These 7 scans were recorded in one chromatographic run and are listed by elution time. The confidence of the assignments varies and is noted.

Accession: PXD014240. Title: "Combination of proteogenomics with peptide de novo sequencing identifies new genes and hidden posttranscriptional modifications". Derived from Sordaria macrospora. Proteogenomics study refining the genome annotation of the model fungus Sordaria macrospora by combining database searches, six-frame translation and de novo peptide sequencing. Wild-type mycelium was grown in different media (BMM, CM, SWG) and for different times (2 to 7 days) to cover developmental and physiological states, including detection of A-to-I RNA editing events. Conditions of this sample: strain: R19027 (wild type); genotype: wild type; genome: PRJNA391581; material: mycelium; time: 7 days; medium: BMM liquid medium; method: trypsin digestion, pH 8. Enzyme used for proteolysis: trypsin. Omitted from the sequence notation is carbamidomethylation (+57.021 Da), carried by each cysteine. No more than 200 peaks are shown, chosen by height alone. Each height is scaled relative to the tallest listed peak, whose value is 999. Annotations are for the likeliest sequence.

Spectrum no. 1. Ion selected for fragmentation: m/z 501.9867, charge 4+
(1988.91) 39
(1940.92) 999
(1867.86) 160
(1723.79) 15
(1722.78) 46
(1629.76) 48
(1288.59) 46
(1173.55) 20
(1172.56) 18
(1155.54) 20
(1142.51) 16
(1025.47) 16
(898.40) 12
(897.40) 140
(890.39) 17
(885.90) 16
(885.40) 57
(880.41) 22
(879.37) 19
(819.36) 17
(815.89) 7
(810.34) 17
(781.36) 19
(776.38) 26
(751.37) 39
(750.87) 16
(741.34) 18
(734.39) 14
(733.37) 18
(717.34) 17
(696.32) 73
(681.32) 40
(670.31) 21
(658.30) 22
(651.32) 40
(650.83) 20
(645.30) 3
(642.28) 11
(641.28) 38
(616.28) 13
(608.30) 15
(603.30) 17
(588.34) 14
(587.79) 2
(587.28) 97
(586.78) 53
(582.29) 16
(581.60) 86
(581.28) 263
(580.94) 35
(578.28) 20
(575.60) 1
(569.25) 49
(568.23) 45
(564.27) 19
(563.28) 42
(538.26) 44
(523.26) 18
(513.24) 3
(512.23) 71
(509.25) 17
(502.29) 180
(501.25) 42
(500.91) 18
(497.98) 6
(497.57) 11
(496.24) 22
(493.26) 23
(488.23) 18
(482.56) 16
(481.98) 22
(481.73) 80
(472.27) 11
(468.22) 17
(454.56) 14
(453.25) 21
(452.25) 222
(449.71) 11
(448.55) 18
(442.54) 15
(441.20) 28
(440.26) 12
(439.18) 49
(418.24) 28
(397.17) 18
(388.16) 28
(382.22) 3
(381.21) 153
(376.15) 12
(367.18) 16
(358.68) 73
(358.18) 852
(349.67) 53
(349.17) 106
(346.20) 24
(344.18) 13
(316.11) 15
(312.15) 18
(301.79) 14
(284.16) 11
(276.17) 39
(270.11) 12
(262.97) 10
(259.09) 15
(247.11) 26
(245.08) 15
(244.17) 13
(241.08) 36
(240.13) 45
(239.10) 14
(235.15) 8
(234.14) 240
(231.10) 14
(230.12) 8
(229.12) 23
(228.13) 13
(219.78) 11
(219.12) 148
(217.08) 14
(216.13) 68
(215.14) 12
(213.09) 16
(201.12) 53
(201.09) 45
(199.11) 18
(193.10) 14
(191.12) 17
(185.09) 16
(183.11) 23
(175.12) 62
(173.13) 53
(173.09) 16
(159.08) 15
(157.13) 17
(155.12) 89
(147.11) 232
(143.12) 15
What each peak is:
147.11: y1 +K
234.14: y2 +S
381.21: y3 +F
452.25: y4 +A
581.28: y5 +E
696.32: y6 +D
897.40: y8 +SN
1025.47: y9 +K
1172.56: y10 +F
586.78: y10++
650.83: y11++ +K
750.87: y13++ +AE
1629.76: y14 +E
247.11: b2 +M[+15.9949]V
376.15: b3 +E
216.13: y2-H2O
563.28: y5-H2O
564.27: y5-NH3
397.17: y7-NH3++
879.37: y8-H2O
1155.54: y10-NH3
578.28: y10-NH3++
183.11: b2-CH4SO
312.15: b3-CH4SO
441.20: b4-CH4SO
512.23: b5-CH4SO
641.28: b6-CH4SO
219.12: a2
316.11: int. DEA
235.15: y2 13C
382.22: y3 13C
453.25: y4 13C
513.24: b5-CH4SO 13C
642.28: b6-CH4SO 13C
898.40: y8 13C
Putative IDs:
#1 M[+15.9949]VEEAEKFKSNDEAFSK: 0.99
Mods: oxidation on M1; Protein: non-chaperonin molecular chaperone ATPase (SMACR_04972, A0A8S8ZGD3); Protein's organism: Sordaria macrospora; Order not fixed by the main ion series: M1-V2, A5-E6, S10-N11

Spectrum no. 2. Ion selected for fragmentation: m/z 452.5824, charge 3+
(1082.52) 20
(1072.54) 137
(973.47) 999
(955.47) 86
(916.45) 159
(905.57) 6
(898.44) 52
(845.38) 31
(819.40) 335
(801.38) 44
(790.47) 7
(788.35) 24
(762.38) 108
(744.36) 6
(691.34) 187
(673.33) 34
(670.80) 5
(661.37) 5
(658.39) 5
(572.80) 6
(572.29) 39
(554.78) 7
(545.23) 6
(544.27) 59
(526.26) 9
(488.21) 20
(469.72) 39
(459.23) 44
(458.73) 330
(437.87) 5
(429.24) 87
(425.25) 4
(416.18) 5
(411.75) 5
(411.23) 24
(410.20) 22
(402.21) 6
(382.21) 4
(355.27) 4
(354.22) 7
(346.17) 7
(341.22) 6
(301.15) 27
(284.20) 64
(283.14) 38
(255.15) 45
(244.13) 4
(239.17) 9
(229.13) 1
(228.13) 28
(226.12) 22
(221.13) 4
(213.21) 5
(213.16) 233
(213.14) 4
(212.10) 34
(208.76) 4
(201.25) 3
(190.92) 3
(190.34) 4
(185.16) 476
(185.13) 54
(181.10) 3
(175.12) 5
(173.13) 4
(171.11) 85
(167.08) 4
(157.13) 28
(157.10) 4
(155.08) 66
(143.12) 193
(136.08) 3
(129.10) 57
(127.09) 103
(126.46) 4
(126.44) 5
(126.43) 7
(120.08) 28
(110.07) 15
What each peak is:
1072.54: y10
572.29: y11++ +A
213.16: b2 +LV
284.20: b3 +A
341.22: b4 +G
129.10: y1-H2O
185.16: a2
228.13: int. VAG
572.80: y11++ 13C
Putative IDs:
#1 LVAGQIPTGWDAK: 0.60
#2 anything else: 0.40

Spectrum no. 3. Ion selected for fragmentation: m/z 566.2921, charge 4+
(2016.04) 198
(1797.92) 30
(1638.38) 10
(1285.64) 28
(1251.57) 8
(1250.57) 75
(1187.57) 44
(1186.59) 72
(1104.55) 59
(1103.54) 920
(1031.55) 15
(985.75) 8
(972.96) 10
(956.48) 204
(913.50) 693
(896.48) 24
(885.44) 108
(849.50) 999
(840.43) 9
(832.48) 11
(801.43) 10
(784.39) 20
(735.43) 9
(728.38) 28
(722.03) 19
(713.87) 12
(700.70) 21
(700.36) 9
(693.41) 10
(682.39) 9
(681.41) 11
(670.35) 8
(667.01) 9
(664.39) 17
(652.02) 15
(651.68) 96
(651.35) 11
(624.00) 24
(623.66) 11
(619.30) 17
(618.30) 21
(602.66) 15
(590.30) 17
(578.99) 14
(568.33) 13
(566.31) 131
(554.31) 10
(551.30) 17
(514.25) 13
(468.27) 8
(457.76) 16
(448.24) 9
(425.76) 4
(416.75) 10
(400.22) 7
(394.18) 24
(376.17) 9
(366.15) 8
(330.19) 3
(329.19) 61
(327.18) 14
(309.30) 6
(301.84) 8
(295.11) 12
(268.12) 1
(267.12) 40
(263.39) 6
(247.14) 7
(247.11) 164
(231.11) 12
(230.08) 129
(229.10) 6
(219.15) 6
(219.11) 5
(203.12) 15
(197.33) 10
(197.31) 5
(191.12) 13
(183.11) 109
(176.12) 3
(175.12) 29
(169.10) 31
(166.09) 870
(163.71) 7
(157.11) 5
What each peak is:
175.12: y1 +R
329.19: y3 +PG
913.50: y8
713.87: y13++
1797.92: y16 +TNR
623.66: y17+++ +A
2016.04: y18 +F
247.11: b2 +VM[+15.9949]
394.18: b3 +F
157.11: y1-H2O
468.27: y4-NH3
568.33: y5-CH4SO
681.41: y6-CH4SO
728.38: y6-NH3
400.22: y7-NH3++
849.50: y8-CH4SO
896.48: y8-NH3
840.43: y15-NH3++
183.11: b2-CH4SO
229.10: b2-H2O
376.17: b3-H2O
1103.54: b10-H2O
1285.64: b12-CH4SO
219.11: a2
169.10: int. PA
267.12: int. M[+15.9949]F-CO
295.11: int. M[+15.9949]F
366.15: int. M[+15.9949]FA
514.25: int. PSTLD
176.12: y1 13C
1104.55: b10-H2O 13C
Putative IDs:
#1 VM[+15.9949]FATNRPSTLDPALM[+15.9949]RPGR: 0.90
Mods: oxidation on M2 and oxidation on M16; Protein: 26S proteasome regulatory subunit 7 homolog (SMACR_00604, A0A8S8ZNW1); Protein's organism: Sordaria macrospora; Order not fixed by the main ion series: V1-M2, T5-R7, P8-D12, P13-R17, P18-G19

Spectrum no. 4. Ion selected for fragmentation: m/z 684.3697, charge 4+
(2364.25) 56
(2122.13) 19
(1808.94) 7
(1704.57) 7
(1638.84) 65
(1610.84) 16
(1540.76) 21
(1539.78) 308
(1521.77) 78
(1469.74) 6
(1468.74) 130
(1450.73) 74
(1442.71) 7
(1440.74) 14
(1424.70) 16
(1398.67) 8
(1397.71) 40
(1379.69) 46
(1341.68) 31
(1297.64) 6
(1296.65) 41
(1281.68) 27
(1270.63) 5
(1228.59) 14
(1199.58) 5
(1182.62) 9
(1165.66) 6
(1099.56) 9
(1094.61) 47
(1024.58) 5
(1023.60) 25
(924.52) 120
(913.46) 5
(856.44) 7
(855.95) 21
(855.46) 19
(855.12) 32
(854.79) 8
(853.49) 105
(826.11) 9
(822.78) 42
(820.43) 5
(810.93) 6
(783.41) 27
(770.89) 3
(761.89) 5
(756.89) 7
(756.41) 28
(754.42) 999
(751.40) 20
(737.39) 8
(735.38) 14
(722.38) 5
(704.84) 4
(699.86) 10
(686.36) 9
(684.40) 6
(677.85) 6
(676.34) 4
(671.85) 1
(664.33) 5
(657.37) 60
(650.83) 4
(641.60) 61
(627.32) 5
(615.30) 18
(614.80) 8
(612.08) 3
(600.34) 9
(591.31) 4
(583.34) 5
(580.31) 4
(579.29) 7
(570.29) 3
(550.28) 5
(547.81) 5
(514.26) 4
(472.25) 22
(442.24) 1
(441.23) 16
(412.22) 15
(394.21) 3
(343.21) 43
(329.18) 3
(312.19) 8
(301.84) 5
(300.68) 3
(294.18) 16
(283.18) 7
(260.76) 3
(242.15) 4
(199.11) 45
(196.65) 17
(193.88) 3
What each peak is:
343.21: y3 +PAR
472.25: y4 +E
600.34: y5 +K
300.68: y5++
657.37: y6 +G
329.18: y6++
754.42: y7 +P
853.49: y8 +V
924.52: y9 +A
1023.60: y10 +V
547.81: y11++ +A
1165.66: y12 +A
583.34: y12++
2122.13: y20
2364.25: y22 +IE
1182.62: y22++
1281.68: y24++ +PT
854.79: y24+++
1468.74: b13
737.39: y7-NH3
1450.73: b13-H2O
242.15: a3
1440.74: a13
199.11: int. PT
283.18: int. PGK
294.18: int. PTI-H2O
312.19: int. PTI
412.22: int. PGKE
441.23: int. PTIE
580.31: int. PGKEPA
615.30: int. PTLSDT
783.41: int. PTIEWR
442.24: int. PTIE 13C
1469.74: b13 13C
Putative IDs:
#1 TAPTIEWRPTLSDTAAVAVPGKEPAR: 0.90
Mods: none; Protein: pH-response regulator protein palC (SMACR_04594, A0A8S8ZZ08); Protein's organism: Sordaria macrospora; Order not fixed by the main ion series: T1-A2, P3-T4, I5-E6, W7-D13, P24-R26

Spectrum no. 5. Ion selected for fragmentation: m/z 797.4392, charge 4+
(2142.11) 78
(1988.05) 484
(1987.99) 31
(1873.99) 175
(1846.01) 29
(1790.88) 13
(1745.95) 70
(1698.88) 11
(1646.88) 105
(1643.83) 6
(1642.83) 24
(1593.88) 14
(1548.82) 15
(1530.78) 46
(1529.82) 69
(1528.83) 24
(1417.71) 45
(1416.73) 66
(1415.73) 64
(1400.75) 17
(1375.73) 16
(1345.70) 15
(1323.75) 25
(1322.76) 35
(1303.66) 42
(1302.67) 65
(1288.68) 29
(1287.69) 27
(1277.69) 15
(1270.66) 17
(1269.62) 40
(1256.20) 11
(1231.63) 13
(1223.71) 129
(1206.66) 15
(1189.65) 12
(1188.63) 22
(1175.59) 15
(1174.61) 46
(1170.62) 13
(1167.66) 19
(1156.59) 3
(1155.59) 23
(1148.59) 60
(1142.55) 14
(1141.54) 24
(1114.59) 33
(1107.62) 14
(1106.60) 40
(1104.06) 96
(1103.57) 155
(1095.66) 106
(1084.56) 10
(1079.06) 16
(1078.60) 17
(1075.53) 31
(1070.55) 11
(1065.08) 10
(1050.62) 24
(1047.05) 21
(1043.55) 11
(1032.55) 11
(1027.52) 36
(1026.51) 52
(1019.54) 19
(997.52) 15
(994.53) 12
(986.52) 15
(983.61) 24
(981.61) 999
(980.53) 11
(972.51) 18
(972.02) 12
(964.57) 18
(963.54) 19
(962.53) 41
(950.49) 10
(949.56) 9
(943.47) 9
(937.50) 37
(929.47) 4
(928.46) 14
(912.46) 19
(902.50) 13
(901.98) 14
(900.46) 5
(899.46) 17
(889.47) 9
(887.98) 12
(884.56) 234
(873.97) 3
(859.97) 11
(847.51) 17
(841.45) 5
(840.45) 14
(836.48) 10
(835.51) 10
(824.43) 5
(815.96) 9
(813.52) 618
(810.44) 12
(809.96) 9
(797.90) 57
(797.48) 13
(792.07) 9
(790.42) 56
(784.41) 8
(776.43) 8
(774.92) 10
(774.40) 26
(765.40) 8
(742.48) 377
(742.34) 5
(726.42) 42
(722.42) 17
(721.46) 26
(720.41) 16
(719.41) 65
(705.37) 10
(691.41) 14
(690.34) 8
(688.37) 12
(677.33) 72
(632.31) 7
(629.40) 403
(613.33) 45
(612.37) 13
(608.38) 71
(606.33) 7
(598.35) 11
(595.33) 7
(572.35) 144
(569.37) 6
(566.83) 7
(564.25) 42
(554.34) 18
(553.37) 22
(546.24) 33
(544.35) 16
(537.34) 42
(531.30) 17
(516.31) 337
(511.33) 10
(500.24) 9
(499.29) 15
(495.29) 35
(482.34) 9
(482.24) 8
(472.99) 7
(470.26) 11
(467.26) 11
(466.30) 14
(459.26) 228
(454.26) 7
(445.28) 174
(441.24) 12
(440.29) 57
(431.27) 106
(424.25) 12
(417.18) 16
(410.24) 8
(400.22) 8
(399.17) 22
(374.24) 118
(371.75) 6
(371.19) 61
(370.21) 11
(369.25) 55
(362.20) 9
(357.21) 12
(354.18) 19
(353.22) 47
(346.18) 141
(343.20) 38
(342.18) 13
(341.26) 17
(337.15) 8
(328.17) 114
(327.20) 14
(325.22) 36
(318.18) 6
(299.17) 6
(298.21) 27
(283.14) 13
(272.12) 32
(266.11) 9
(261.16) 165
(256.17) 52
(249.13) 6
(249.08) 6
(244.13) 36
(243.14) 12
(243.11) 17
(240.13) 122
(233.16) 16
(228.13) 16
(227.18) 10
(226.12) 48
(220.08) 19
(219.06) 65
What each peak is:
261.16: y2 +NK
374.24: y3 +L
445.28: y4 +A
516.31: y5 +A
629.40: y6 +L
742.48: y7 +I
371.75: y7++
813.52: y8 +A
884.56: y9 +A
981.61: y10 +P
1095.66: y11 +N
1223.71: y13 +GA
1322.76: y14 +V
1593.88: y17 +GDV
417.18: b4
564.25: b5 +F
677.33: b6 +I
790.42: b7 +I
937.50: b8 +F
1103.57: b21++
792.07: b23+++ +PA
243.14: y2-H2O
244.13: y2-NH3
357.21: y3-NH3
499.29: y5-NH3
612.37: y6-NH3
964.57: y10-NH3
399.17: b4-H2O
546.24: b5-H2O
726.42: b7-CH4SO
1302.67: b12-CH4SO
1270.66: b25-H2O++
227.18: int. II
228.13: int. LN
240.13: int. PAA
243.11: int. GAN
249.13: int. TF
256.17: int. VVG
272.12: int. VGD
283.14: int. ANP
298.21: int. AIL
327.20: int. VVGA
328.17: int. PTF-H2O
342.18: int. VGAN
346.18: int. PTF
353.22: int. PAAI
354.18: int. ANPA
370.21: int. AALN
371.19: int. VGDV
459.26: int. PTFI
466.30: int. PAAIL
537.34: int. PAAILA
572.35: int. PTFII
719.41: int. PTFIIF
Putative IDs:
#1 AM[+15.9949]PTFIIFKDGEKVGDVVGANPAAILAALNK: 0.99
Mods: oxidation on M2; Protein: Thioredoxin domain-containing protein (SMACR_04684, A0A8S8ZNI7); Protein's organism: Sordaria macrospora; Order not fixed by the main ion series: A1-T4, K9-V14, G15-V17, G19-A20, N30-K31

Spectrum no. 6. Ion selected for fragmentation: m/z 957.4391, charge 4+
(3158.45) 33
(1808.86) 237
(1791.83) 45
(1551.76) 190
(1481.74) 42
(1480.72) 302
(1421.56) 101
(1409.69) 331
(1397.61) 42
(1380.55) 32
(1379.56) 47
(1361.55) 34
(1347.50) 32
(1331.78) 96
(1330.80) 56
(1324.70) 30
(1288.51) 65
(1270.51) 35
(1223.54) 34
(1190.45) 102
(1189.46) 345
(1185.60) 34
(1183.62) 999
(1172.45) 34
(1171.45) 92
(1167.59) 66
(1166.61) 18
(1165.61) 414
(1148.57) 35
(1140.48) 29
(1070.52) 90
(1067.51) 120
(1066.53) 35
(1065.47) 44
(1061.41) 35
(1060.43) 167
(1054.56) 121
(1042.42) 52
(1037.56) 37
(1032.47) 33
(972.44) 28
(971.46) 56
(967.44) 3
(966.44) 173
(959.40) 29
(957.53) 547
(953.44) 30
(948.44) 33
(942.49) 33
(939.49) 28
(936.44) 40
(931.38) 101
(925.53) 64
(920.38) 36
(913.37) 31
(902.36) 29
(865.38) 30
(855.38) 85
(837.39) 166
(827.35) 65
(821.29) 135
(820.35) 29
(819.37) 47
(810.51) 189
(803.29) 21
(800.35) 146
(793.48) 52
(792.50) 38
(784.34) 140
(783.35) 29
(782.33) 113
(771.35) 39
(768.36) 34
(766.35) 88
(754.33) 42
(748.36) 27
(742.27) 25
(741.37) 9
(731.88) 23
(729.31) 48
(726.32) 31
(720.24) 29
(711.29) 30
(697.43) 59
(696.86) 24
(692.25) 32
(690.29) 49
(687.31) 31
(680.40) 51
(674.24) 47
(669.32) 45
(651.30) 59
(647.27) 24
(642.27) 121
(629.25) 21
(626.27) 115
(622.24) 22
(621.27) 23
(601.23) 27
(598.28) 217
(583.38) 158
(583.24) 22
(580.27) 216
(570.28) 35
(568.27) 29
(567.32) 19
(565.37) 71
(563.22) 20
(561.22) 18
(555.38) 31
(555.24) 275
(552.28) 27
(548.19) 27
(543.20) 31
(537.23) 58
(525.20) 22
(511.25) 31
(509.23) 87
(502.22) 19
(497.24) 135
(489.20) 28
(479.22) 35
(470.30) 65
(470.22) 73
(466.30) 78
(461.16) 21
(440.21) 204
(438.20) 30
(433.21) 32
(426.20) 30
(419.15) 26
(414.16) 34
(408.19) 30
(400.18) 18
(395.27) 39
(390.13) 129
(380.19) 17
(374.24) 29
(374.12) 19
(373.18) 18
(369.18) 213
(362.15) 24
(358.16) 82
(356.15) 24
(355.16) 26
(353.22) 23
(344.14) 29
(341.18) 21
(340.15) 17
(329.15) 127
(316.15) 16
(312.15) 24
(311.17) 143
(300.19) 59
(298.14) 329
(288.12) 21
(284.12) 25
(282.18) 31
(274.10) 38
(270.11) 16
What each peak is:
362.15: y3 +EVD
622.24: y5 +ME
1421.56: y14
300.19: b3 +LVS
470.30: b5 +LG
583.38: b6 +L
697.43: b7 +N
810.51: b8 +L
925.53: b9 +D
1054.56: b10 +E
1183.62: b11 +E
1409.69: b13 +PE
1480.72: b14 +A
1551.76: b15 +A
1808.86: b18 +ADA
344.14: y3-H2O
282.18: b3-H2O
395.27: b4-H2O
565.37: b6-H2O
680.40: b7-NH3
792.50: b8-H2O
793.48: b8-NH3
1037.56: b10-NH3
1165.61: b11-H2O
1791.83: b18-NH3
555.38: a6
274.10: int. TGD
284.12: int. DAP
288.12: int. EGT
298.14: int. PEA
329.15: int. AAAD
355.16: int. ADAP
374.12: int. DEE
390.13: int. MEE
419.15: int. SAME
440.21: int. PEAAA
470.22: int. PAAET
489.20: int. MEEV
1166.61: b11-H2O 13C
Putative IDs:
#1 LVSLGLNLDEEPEAAADAPAAAEGTPAAETGDSAMEEVD: 0.90
Mods: none; Protein: Histidine kinase/HSP90-like ATPase domain-containing protein (SMACR_04445, A0A8S8ZWW4); Protein's organism: Sordaria macrospora; Order not fixed by the main ion series: L1-S3, L4-G5, P12-E13, A16-A18, P19-T25, P26-A34, M35-E36, E37-D39

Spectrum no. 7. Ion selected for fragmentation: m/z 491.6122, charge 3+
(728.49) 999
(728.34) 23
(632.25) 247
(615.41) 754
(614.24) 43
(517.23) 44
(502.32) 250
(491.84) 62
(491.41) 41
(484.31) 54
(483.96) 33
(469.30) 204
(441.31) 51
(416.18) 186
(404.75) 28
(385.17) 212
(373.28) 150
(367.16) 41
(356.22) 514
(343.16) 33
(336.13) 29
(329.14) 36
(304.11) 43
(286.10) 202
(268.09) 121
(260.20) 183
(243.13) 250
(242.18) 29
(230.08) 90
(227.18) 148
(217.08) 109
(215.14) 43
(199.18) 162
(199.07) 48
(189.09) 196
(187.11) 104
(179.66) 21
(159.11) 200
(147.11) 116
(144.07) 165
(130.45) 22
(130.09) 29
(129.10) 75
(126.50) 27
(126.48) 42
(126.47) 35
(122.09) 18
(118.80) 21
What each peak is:
147.11: y1 +K
260.20: y2 +L
373.28: y3 +I
502.32: y4 +E
615.41: y5 +L
728.49: y6 +I
217.08: b2 +DT
304.11: b3 +S
517.23: b5 +VN
632.25: b6 +D
129.10: y1-H2O
130.09: y1-NH3
122.09: y2-NH3++
484.31: y4-H2O
199.07: b2-H2O
286.10: b3-H2O
385.17: b4-H2O
614.24: b6-H2O
189.09: a2
159.11: int. SV-CO
187.11: int. SV
199.18: int. II-CO
215.14: int. LE-CO
227.18: int. II
230.08: int. ND
243.13: int. LE
329.14: int. VND
356.22: int. ILE
416.18: int. SVND
469.30: int. IILE
Putative IDs:
#1 DTSVNDIILEILK: 0.99
Mods: none; Protein: Ribosome maturation protein SDO1 (SMACR_01910, A0A8S8ZYL1); Protein's organism: Sordaria macrospora; Order not fixed by the main ion series: D1-T2, V4-N5